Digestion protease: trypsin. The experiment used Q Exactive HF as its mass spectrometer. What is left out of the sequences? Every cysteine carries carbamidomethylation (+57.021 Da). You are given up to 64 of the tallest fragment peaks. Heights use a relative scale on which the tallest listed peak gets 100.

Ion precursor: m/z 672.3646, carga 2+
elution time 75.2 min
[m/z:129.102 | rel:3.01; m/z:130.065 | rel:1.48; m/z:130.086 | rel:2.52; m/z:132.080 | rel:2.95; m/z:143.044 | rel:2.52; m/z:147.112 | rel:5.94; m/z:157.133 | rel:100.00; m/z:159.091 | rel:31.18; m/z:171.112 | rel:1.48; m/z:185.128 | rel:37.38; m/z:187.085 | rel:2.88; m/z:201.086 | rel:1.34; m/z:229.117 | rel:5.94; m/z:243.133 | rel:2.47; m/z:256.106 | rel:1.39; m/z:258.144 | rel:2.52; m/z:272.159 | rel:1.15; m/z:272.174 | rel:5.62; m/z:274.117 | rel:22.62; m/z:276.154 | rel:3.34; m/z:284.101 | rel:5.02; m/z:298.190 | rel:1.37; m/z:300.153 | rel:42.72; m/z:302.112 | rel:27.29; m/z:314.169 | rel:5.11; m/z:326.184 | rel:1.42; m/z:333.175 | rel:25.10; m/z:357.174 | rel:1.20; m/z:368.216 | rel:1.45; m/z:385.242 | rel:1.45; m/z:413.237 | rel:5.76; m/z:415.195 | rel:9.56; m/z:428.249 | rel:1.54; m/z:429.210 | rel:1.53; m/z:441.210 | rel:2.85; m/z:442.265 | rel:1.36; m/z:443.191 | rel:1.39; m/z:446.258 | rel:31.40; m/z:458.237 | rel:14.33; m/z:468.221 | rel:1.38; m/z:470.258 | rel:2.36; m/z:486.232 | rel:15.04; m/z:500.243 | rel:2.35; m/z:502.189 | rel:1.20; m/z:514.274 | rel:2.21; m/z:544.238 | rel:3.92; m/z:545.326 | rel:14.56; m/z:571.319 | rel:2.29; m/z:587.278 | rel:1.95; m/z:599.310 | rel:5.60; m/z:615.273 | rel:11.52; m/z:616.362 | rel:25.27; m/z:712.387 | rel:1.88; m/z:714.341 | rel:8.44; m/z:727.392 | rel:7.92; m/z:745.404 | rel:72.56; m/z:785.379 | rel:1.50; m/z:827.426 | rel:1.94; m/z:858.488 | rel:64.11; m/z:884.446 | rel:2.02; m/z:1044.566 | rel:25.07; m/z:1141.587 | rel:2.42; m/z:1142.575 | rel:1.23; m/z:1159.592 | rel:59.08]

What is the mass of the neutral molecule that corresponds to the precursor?
A neutral mass of 1342.715 Da follows from (m/z − 1.00728) × 2.

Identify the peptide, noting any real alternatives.
AIDWIEAVLGEK
Certainty: very strong

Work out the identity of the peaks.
[(147.112, "y1"), (276.154, "y2"), (333.175, "y3"), (446.258, "y4"), (545.326, "y5"), (616.362, "y6"), (745.404, "y7"), (858.488, "y8"), (1044.566, "y9"), (1159.592, "y10"), (185.128, "b2"), (300.153, "b3"), (486.232, "b4"), (599.310, "b5"), (129.102, "y1-18"), (130.086, "y1-17"), (258.144, "y2-18"), (428.249, "y4-18"), (727.392, "y7-18"), (514.274, "y9-17^2"), (1141.587, "y10-18"), (1142.575, "y10-17"), (468.221, "b4-18"), (157.133, "a2"), (272.159, "a3"), (458.237, "a4"), (571.319, "a5"), (171.112, "internal AV"), (201.086, "internal EA"), (229.117, "internal ID"), (243.133, "internal IE"), (274.117, "internal DW-28"), (302.112, "internal DW"), (314.169, "internal IEA"), (413.237, "internal IEAV"), (415.195, "internal IDW"), (429.210, "internal WIE"), (500.243, "internal WIEA"), (544.238, "internal DWIE"), (159.091, "Imm-W")]

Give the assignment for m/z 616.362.
That peak, m/z 616.362, is y6: the last 6 residues (AVLGEK), charge 1+.

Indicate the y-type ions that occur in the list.
y1, y2, y3, y4, y5, y6, y7, y8, y9 and y10.

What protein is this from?
Transgelin (LOC116290234, A0A6P8HBT5, Actinia tenebrosa), residues 30 to 41.